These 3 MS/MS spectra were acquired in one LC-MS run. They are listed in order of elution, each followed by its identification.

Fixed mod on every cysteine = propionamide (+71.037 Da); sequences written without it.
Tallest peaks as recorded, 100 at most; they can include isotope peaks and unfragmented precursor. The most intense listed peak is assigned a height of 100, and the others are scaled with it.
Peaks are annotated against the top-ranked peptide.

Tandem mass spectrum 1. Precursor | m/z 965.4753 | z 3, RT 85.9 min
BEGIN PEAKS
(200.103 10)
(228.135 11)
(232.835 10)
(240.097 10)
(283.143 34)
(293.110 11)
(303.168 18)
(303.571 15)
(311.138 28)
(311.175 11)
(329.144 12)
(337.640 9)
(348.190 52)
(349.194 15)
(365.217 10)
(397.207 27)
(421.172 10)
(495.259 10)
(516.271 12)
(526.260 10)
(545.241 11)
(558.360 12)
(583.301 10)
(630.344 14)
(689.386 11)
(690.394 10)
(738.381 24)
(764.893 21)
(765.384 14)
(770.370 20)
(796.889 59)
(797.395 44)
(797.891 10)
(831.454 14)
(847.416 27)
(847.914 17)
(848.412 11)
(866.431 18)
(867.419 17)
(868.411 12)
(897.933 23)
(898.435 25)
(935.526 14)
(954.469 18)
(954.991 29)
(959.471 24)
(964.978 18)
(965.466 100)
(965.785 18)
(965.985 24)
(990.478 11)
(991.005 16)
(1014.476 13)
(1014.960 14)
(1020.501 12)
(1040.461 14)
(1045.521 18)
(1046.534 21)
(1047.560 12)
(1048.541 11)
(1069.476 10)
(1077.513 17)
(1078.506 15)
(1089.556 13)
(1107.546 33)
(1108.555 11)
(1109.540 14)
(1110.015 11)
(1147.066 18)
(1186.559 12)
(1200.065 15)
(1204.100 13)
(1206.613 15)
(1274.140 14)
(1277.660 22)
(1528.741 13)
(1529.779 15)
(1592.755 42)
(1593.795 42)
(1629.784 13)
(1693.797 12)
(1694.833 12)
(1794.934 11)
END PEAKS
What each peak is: internal EQA = 329.14, b3 = 348.19, b3 M+1 = 349.19, y3 = 397.21, internal YEQ = 421.17, b4 = 495.26, y4 = 526.26, y14-CH4SO^2 = 764.89, y6 = 770.37, y14^2 = 796.89, y14^2 M+1 = 797.40, y14^2 M+2 = 797.89, y15^2 = 847.42, y15^2 M+1 = 847.91, y15^2 M+2 = 848.41, y7-NH3 = 866.43, y16^2 = 897.93, y16^2 M+1 = 898.44, y17^2 = 954.47, p-NH3^3 = 959.47, y8 = 1020.50, y19-NH3^2 = 1045.52, y9-H2O = 1089.56, y9 = 1107.55, y9 M+1 = 1108.56, y20-H2O^2 = 1109.54, y20-NH3^2 = 1110.02, y21^2 = 1200.07, y10 = 1206.61, y11 = 1277.66, y14 = 1592.76, y15 = 1693.80
First choice: ALYFYEQAITTPAM[Oxidation]AVSHIMLESYK as its M+1 isotope (0.95)
Protein match: COP9 signalosome complex subunit 3 (COPS3, A6H7B5) | Protein positions: 201-225 | Organism: Bos taurus | Measured neutral mass: 2893.404 Da (M+1 peak)

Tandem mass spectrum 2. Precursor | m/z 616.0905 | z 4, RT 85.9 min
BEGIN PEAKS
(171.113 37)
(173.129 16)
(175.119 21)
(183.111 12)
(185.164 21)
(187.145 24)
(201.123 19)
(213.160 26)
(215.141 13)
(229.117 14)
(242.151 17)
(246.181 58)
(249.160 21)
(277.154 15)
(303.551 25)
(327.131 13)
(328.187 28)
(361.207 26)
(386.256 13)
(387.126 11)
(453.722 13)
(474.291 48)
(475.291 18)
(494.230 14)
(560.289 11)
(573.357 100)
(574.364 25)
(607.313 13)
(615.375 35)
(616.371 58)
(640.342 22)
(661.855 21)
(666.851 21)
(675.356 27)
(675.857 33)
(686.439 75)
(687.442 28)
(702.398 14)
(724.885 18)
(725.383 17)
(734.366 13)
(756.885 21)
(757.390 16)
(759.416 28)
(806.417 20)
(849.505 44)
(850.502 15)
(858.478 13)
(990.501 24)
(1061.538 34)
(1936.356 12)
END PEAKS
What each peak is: b2 = 171.11, internal SI-CO = 173.13, internal SI-H2O = 183.11, internal LV-CO = 185.16, internal SI = 201.12, internal LV = 213.16, internal LD = 229.12, y2 = 246.18, internal YL-CO = 249.16, internal YL = 277.15, internal YY = 327.13, internal VLD = 328.19, y3 = 361.21, y4 = 474.29, y4 M+1 = 475.29, b5 = 494.23, y5 = 573.36, y5 M+1 = 574.36, b6 = 607.31, b13-NH3^2 = 666.85, b13^2 = 675.36, b13^2 M+1 = 675.86, y6 = 686.44, y6 M+1 = 687.44, b14^2 = 724.89, b14^2 M+1 = 725.38, b15^2 = 806.42, y7 = 849.51, y7 M+1 = 850.50, b10-NH3 = 1061.54
First choice: VADAHLDKVESIAVYYLVLDVK as its M+1 isotope (0.99)
Measured neutral mass: 2460.333 Da (M+1 peak)

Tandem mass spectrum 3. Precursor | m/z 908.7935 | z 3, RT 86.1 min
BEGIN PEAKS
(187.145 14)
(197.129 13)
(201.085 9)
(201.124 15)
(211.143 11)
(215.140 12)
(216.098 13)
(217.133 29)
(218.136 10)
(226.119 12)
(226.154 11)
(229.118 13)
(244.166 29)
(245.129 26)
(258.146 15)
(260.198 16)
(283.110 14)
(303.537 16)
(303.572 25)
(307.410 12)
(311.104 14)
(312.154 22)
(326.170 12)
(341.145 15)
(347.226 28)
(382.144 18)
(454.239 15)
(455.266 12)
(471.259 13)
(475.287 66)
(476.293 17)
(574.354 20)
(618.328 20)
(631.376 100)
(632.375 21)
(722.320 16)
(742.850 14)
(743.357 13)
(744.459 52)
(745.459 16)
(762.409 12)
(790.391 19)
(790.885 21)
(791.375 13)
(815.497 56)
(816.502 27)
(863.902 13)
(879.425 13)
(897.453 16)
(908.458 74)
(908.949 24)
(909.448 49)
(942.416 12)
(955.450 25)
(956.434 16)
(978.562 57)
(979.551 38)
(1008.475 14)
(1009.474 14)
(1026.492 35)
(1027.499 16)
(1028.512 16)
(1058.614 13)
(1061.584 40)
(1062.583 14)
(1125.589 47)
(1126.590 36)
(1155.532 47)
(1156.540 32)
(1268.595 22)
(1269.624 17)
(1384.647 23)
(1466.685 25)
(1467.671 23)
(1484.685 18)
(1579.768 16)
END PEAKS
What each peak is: internal TI-CO = 187.15, internal TI-H2O = 197.13, internal AE = 201.09, y4-NH3^2 = 201.12, internal PL = 211.14, internal TI = 215.14, internal GAS = 216.10, a2 = 217.13, a2 M+1 = 218.14, internal LD = 229.12, b2 = 245.13, y2 = 260.20, internal M[Oxidation]Y-CO = 283.11, internal M[Oxidation]Y = 311.10, y3 = 347.23, internal M[Oxidation]YA = 382.14, b4 = 455.27, internal PPLY = 471.26, y5 = 475.29, y5 M+1 = 476.29, y6 = 574.35, b5 = 618.33, y7 = 631.38, y7 M+1 = 632.38, y8 = 744.46, y8 M+1 = 745.46, y9 = 815.50, y9 M+1 = 816.50, b8 = 955.45, y10 = 978.56, b9-H2O = 1008.48, b9-H2O M+1 = 1009.47, b9 = 1026.49, b9 M+1 = 1027.50, y11 = 1125.59, y11 M+1 = 1126.59, b10 = 1155.53, b10 M+1 = 1156.54, b11 = 1268.60, b13-H2O = 1466.69, b13 = 1484.69, b14-H2O = 1579.77
First choice: FPPLYSSYAELDTIM[Oxidation]YALGVGASIK as its M+2 isotope (0.98)
Measured neutral mass: 2723.359 Da (M+2 peak)

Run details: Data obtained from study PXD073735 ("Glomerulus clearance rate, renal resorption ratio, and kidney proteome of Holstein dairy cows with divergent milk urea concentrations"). Sample organism: Bos taurus. Sample conditions: strain: German Holstein; material: kidney cortex and medulla; medium: total mixed ration, 15% crude protein. The digestion used trypsin. The experiment used Q Exactive HF as its mass spectrometer.